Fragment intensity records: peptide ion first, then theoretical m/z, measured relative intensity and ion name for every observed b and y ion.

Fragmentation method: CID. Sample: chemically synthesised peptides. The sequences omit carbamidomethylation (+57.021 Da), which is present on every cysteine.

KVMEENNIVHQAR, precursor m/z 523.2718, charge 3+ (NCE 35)
[
175.119   2 = y1+
228.171   2 = b2+
246.156   4 = y2+
256.140   9 = y4++
305.675   8 = y5++
359.211   3 = b3+
362.217   2 = y6++
374.215   10 = y3+
419.238   2 = y7++
423.195   11 = b7++
476.260   7 = y8++
479.737   7 = b8++
488.254   3 = b4+
511.274   58 = y4+
540.781   7 = y9++
597.800   6 = b10++
605.302   12 = y10++
610.342   47 = y5+
617.296   2 = b5+
661.830   5 = b11++
670.822   88 = y11++
697.348   3 = b12++
720.357   100 = y12++
723.426   3 = y6+
731.339   4 = b6+
845.382   25 = b7+
958.466   9 = b8+
1057.535   4 = b9+
]

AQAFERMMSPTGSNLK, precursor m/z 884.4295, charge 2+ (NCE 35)
[
260.197   2 = y2+
271.140   3 = b3+
374.240   5 = y3+
418.208   3 = b4+
461.272   7 = y4+
483.220   2 = b8++
518.293   13 = y5+
526.736   5 = b9++
533.257   1 = y10++
547.251   3 = b5+
575.263   1 = b10++
611.308   11 = y11++
619.341   5 = y6+
625.786   3 = b11++
654.297   4 = b12++
675.829   6 = y12++
697.813   4 = b13++
703.352   15 = b6+
716.394   54 = y7+
749.363   13 = y13++
754.835   5 = b14++
784.882   18 = y14++
803.426   52 = y8+
811.377   31 = b15++
834.393   16 = b7+
848.911   8 = y15++
934.466   12 = y9+
965.433   78 = b8+
1052.465   100 = b9+
1065.507   10 = y10+
1149.518   2 = b10+
1221.608   16 = y11+
1250.566   20 = b11+
1307.587   14 = b12+
1350.650   7 = y12+
1394.619   13 = b13+
1497.719   4 = y13+
1508.662   20 = b14+
1568.756   6 = y14+
1621.746   17 = b15+
]

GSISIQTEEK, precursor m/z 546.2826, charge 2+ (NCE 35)
[
258.145   7 = b3+
276.155   7 = y2+
317.656   1 = y5++
345.177   17 = b4+
405.198   11 = y3+
458.261   17 = b5+
474.256   45 = y8++
506.246   34 = y4+
517.772   2 = y9++
586.320   12 = b6+
634.304   75 = y5+
687.367   6 = b7+
747.388   43 = y6+
816.410   12 = b8+
834.420   100 = y7+
945.452   7 = b9+
947.504   5 = y8+
]

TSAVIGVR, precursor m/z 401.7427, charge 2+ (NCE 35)
[
175.119   14 = y1+
189.087   31 = b2+
260.124   15 = b3+
272.184   1 = y5++
274.187   7 = y2+
307.703   6 = y6++
331.209   83 = y3+
351.219   3 = y7++
359.193   50 = b4+
444.293   100 = y4+
472.277   34 = b5+
529.298   5 = b6+
543.361   39 = y5+
614.398   84 = y6+
628.366   4 = b7+
701.430   3 = y7+
]